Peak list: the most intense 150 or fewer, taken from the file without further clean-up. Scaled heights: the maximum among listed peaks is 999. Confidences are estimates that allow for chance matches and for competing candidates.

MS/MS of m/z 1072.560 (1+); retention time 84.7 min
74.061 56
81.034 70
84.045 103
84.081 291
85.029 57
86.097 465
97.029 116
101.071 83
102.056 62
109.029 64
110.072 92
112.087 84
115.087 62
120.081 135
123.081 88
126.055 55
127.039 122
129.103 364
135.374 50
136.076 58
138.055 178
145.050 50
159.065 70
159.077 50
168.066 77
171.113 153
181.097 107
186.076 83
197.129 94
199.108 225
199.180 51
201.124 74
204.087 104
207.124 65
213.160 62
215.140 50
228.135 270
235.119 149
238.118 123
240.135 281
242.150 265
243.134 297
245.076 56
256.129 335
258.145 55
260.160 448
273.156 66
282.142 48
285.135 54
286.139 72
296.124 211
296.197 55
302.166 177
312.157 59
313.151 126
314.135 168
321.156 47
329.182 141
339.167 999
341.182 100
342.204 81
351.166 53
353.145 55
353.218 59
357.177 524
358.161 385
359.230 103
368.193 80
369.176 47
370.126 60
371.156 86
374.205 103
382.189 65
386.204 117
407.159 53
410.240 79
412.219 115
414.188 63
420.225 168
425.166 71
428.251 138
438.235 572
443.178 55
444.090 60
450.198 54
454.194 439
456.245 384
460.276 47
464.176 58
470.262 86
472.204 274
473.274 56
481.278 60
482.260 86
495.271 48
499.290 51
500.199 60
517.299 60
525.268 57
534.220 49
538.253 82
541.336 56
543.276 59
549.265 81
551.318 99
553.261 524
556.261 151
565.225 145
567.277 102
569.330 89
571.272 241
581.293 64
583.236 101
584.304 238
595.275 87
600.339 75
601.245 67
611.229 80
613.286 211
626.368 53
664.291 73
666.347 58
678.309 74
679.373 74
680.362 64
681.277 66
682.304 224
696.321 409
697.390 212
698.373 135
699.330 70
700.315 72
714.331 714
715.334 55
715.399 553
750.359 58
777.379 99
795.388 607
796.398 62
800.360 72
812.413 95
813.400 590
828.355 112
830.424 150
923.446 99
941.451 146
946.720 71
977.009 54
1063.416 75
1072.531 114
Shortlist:
* LEDPTGTVQL, almost certain
Formula: C46H77N11O18; Theoretical neutral mass: 1071.5448 Da; Bonds covered: 7 of 9; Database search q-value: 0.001; Protein match: DNA polymerase epsilon subunit 2 (POLE2, P56282); Location: 197-206; Taxon: Homo sapiens; Order not fixed by the main ion series: L1-E2, P4-T5
Peak annotations: 74.061 imm T; 84.045 imm E-H2O; 86.097 imm L/I; 101.071 imm Q; 102.056 imm E; 215.140 a2; 238.118 internal-PTG-H2O; 240.135 internal-GTV-H2O; 242.150 y2-H2O; 243.134 b2; 256.129 internal-PTG; 258.145 internal-GTV; 260.160 y2; 296.124 internal-DPT-H2O; 314.135 internal-DPT; 329.182 internal-TVQ; 357.177 internal-PTGT; 358.161 b3; 359.230 y3; 371.156 internal-DPTG; 386.204 internal-GTVQ; 443.178 internal-EDPT; 456.245 internal-PTGTV; 460.276 y4; 499.290 y5-H2O; 517.299 y5; 538.253 b5-H2O; 556.261 b5; 584.304 internal-PTGTVQ; 595.275 b6-H2O; 600.339 y6-H2O; 613.286 b6; 696.321 b7-H2O; 697.390 y7-H2O; 698.373 y7-NH3; 714.331 b7; 715.334 b7 iso1; 715.399 y7; 795.388 b8-H2O; 796.398 b8-H2O iso1; 812.413 y8-H2O; 813.400 b8; 830.424 y8; 923.446 b9-H2O; 941.451 b9

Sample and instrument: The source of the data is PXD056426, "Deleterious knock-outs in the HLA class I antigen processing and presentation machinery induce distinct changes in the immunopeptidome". Source organism: Homo sapiens. Experimental condition: strain: HAP1; material: cultured cells; extract: HLA class I immunopeptides (W6/32 immunoprecipitation). Measurement was carried out with no protease digestion. The mass spectrometer used was Q Exactive HF, with HCD as the fragmentation method.